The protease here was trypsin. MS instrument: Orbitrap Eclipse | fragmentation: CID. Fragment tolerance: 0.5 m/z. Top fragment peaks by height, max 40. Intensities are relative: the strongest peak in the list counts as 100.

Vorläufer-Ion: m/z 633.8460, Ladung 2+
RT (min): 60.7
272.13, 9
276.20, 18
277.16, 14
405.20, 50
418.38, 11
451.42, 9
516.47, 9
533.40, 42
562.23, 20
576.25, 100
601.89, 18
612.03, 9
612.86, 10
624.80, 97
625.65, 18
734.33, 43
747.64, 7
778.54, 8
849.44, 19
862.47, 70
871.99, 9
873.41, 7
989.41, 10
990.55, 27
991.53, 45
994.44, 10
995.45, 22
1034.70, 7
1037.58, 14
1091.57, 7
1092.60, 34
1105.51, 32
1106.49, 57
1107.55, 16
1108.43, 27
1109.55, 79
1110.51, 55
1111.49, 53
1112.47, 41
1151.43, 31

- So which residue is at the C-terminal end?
  Arginine [R].

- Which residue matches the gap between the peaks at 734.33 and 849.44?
  The gap amounts to 115.11; the matching residue is aspartate (D) at residue mass 115.03.

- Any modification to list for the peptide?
  Yes (a TMTpro tag on the N-terminus).

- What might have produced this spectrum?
  1. [TMTpro]-IDITDTER - highly likely

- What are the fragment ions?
  * 405.20 = y3+
* 418.38 = b1+
* 533.40 = b2+
* 624.80 = parent-H2O++
* 734.33 = y6+
* 747.64 = b4+
* 849.44 = y7+
* 862.47 = b5+
* 1092.60 = b7+